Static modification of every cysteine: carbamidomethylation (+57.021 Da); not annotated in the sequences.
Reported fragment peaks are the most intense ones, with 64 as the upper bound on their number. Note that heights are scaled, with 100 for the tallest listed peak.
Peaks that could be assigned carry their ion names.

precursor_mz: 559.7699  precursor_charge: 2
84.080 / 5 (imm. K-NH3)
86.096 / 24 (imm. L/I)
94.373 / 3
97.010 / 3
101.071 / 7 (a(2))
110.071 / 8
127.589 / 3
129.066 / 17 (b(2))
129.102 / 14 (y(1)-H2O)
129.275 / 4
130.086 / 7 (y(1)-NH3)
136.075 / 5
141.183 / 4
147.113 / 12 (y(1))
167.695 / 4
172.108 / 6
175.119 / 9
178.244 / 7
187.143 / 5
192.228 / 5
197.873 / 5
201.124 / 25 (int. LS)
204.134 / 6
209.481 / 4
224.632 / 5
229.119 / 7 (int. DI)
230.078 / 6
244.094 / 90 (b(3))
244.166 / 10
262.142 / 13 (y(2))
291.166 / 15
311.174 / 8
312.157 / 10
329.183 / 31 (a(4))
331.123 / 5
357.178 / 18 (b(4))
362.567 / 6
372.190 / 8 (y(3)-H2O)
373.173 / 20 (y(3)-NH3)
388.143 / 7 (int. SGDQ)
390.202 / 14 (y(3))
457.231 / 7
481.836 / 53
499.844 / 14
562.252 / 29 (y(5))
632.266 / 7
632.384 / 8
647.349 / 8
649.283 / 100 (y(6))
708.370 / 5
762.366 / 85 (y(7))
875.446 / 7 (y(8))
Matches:
1. AGDILSGDQDK: 0.99
Formula: C45H75N13O20 | Monoisotopic mass: 1117.5251 Da | Intensity explained: 68% | From protein: KN motif and ankyrin repeat domain-containing protein 1 (KANK1, Q14678) | Protein positions: 15-25 | Precursor neutral mass: 1117.525 Da | Order not shown by the fragments: A1-G2, G7-D8

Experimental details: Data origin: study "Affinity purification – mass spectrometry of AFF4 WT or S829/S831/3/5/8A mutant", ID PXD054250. The specimen is from Homo sapiens. Experimental condition: strain: HEK293T; material: cells; treatment: insulin; dose: 100 nM; time: 30 min; extract: anti-FLAG immunoprecipitation. Proteolysis was carried out with trypsin. Tandem mass spectra were obtained on Orbitrap Fusion Lumos. Where isotope peaks gave a fragment's charge, it was converted to its singly charged m/z.